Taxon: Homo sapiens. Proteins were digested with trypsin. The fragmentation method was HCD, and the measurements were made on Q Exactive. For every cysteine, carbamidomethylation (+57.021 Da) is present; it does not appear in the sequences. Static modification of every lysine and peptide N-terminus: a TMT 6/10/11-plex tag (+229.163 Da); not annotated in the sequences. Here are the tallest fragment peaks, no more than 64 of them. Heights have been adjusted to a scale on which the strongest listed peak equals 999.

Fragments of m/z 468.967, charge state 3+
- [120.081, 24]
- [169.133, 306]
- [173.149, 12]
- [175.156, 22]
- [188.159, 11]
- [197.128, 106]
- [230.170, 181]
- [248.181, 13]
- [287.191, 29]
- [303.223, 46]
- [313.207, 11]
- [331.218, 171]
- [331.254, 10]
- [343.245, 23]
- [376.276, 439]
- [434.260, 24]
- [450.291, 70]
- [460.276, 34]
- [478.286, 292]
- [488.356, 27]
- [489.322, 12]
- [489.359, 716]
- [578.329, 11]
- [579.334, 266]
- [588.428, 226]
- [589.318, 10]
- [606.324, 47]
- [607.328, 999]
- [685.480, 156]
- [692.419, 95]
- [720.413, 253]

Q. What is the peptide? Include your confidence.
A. TFEIPVIK
Match probability: 0.99
Competing matches: none in contention

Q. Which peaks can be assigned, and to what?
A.
b3: 607.328
y2: 489.359
y1: 376.276
int PV-CO: 169.133
b2: 478.286
a3: 579.334
b4: 720.413
y3: 588.428
intact tag: 230.170
b1: 331.218
y4: 685.480
int PV: 197.128
a4: 692.419
a2: 450.291
a1: 303.223
b2-H2O: 460.276
immonium F: 120.081
y4^2+: 343.245
b3-H2O: 589.318

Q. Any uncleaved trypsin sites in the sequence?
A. No.

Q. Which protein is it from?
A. Antiviral innate immune response receptor RIG-I (RIGI, O95786), residues 881 to 888.